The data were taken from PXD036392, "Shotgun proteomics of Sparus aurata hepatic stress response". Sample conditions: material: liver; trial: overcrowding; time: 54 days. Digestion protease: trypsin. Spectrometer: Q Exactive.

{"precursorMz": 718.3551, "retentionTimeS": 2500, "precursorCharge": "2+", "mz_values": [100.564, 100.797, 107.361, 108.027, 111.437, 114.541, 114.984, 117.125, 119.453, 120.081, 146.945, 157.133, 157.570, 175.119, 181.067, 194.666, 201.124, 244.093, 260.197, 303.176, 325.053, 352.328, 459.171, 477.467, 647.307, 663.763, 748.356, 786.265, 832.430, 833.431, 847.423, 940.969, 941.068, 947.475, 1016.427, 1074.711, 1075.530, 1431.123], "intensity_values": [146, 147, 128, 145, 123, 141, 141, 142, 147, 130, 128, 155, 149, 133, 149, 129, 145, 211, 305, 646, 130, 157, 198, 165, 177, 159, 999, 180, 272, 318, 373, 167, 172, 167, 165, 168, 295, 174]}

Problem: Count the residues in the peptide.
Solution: The peptide is 13 residues long.

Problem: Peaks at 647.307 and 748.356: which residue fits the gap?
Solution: Here the gap is 101.049, a match for threonine (T) with its residue mass of 101.048.

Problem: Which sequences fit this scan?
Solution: SSSVDLVTQTDQR - almost certain, 99%

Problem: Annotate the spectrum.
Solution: 175.119 = y1, 244.093 = b3-H2O, 303.176 = y2, 647.307 = y5, 748.356 = y6, 847.423 = y7, 1075.530 = y9

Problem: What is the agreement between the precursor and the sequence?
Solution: Calc. m/z 718.3548, error +0.4 ppm.

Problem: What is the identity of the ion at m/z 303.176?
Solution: The m/z 303.176 peak is y2, meaning the last 2 residues (QR), charge 1+.

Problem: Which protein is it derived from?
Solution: Inositol-1-monophosphatase (IMPA1, A0A671Z4X4), residues 37 to 49.